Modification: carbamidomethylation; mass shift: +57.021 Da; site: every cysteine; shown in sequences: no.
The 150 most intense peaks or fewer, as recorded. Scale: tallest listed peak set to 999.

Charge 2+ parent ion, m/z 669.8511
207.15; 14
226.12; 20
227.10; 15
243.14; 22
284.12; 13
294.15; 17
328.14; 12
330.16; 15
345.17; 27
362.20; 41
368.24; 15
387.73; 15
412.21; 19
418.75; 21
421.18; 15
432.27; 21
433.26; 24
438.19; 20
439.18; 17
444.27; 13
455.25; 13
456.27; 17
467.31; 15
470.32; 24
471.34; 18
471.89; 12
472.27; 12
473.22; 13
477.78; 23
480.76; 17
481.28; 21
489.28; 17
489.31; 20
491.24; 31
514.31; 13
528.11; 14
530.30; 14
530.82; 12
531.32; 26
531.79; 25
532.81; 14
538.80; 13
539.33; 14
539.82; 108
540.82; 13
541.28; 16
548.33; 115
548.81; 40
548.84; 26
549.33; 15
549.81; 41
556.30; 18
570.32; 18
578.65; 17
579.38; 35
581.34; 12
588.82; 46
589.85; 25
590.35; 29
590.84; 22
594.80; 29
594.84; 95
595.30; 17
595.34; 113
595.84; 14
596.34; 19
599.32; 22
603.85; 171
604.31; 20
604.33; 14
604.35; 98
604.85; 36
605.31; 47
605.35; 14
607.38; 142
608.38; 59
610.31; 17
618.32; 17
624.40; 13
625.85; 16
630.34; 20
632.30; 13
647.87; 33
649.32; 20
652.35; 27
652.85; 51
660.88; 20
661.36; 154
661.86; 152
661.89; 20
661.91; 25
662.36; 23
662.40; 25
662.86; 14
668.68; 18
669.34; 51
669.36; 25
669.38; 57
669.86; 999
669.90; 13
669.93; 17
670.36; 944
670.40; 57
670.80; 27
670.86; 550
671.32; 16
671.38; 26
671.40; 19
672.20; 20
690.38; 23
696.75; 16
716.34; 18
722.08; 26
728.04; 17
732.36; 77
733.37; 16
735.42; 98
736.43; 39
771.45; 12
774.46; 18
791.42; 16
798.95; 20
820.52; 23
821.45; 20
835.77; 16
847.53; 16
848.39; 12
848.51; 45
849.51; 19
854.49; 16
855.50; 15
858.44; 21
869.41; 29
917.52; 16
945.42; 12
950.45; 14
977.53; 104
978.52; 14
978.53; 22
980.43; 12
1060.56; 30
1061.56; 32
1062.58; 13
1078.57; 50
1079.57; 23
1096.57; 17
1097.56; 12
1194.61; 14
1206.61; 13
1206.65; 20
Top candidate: IEKVHQLETQN
Reliability: 99%
Formula: C57H95N17O20; Mass error: -4.7 ppm; Bonds covered: 8 of 10; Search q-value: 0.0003; Protein match: Alpha-internexin (INA, Q16352); Species: Homo sapiens; Neutral mass: 1337.688 Da; Order taken from the database: I1-E2, K3-V4
Ions assigned: {"243.14": "b2", "345.17": "y3-NH3", "362.20": "y3", "470.32": "b4", "473.22": "y4-H2O", "491.24": "y4", "539.82": "b9 2+ or y9-H2O 2+", "590.35": "b5-NH3", "603.85": "b10 2+", "604.35": "y5", "607.38": "b5", "608.38": "b5 M+1", "660.88": "precursor-H2O 2+", "732.36": "y6", "733.37": "y6 M+1", "735.42": "b6", "736.43": "b6 M+1", "848.51": "b7", "849.51": "b7 M+1", "869.41": "y7", "950.45": "y8-H2O", "977.53": "b8", "978.52": "b8 M+1", "1060.56": "b9-H2O", "1061.56": "b9-NH3", "1062.58": "b9-NH3 M+1", "1078.57": "b9", "1096.57": "y9", "1097.56": "y9 M+1", "1206.65": "b10"}

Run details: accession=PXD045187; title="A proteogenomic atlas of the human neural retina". Source organism: Homo sapiens. Conditions of this sample: material: neural retina; clinical group: healthy (no visual impairment). The peptides result from digestion with chymotrypsin. What were the spectra measured on? timsTOF Pro 2. Fragments were measured at unit resolution, so match them within 0.5 m/z.